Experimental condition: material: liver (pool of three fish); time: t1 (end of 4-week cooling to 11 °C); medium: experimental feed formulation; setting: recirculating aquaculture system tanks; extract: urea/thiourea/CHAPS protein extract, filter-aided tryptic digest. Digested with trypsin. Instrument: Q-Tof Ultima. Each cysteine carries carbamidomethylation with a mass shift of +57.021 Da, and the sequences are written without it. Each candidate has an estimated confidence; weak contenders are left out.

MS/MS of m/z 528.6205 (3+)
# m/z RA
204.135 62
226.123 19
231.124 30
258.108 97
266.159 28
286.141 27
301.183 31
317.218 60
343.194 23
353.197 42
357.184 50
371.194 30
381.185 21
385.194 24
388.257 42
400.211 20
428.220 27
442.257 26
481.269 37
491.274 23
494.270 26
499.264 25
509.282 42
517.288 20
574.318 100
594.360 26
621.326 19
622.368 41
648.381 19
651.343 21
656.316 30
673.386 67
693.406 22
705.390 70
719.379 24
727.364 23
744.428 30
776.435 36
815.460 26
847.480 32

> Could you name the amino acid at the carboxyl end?
K, lysine.

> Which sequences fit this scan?
KHGSVIM(+15.99)AAVGEAIGK
Certainty: 0.99

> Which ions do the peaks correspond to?
574.32 (y6+); 258.11 (internal GEA); 673.39 (y7+); 204.14 (y2+); 317.22 (y3+); 509.28 (b5+); 388.26 (y4+); 622.37 (b6+); 776.44 (b8-CH4SO+); 847.48 (b9-CH4SO+); 744.43 (y8+); 371.19 (internal GEAI); 266.16 (b2+); 286.14 (internal VGE); 815.46 (y9+); 719.38 (b15++); 491.27 (b5-H2O+); 381.19 (internal HGSV); 651.34 (y14-NH3++); 517.29 (y5+)

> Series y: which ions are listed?
y2, y3, y4, y5, y6, y7, y8 and y9.

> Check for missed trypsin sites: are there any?
The missed-cleavage count is 1, with no cut after K1.

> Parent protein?
Alpha-2 globin (Q19LH2), residues 59 to 74.

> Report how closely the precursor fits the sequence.
From the calculated m/z, 528.6240, an error of -6.6 ppm follows.